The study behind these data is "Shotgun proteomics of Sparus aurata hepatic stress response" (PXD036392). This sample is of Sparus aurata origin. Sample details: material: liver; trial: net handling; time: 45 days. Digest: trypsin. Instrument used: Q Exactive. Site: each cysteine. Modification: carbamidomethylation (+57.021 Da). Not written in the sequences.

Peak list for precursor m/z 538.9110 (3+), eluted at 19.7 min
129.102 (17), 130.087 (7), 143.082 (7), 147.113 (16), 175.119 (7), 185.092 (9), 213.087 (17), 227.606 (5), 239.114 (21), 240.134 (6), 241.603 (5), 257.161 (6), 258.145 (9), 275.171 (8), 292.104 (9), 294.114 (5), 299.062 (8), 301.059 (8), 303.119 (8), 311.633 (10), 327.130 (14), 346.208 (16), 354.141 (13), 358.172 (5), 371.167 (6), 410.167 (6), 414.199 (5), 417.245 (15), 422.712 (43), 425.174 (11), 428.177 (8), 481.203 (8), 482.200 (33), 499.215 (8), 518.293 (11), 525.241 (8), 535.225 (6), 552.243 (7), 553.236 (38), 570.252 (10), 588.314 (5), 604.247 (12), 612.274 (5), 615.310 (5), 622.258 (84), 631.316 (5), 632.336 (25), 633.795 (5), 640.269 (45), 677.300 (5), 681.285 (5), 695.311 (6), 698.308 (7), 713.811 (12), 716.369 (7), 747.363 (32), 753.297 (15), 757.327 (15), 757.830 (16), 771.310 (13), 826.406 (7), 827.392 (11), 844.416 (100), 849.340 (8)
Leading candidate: HTDQASMPDNTAAQK 99%
Elemental formula: C64H103N21O26S
Intensity explained: 78%
Bond coverage: 13 of 14
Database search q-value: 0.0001
Source protein: Myosin-9 (MYH9, A0A671YF00)
Location: 355-369
Neutral mass: 1613.711 Da
Order taken from the database: H1-T2
Matched peaks:
- 844.416: y8
- 622.258: b6-H2O
- 640.269: b6
- 422.712: y8²⁺
- 553.236: b5
- 482.200: b4
- 747.363: y7
- 632.336: y6
- 239.114: b2
- 129.102: y1-H2O
- 213.087: PD internal
- 147.113: y1
- 346.208: y3
- 417.245: y4
- 753.297: b7-H2O
- 327.130: PDN internal
- 771.310: b7
- 354.141: b3
- 827.392: y8-NH3
- 518.293: y5
- 570.252: PDNTAA internal
- 311.633: b6-H2O²⁺
- 185.092: PD-CO internal
- 258.145: y2-NH3
- 525.241: a5
- 428.177: PDNT internal
- 275.171: y2
- 499.215: PDNTA internal
- 143.082: AA internal
- 130.087: y1-NH3
- 826.406: y8-H2O
- 257.161: y2-H2O
- 535.225: b5-H2O
- 241.603: b4²⁺
- 612.274: a6
- 358.172: NTAA internal
- 414.199: y8-NH3²⁺
- 615.310: y6-NH3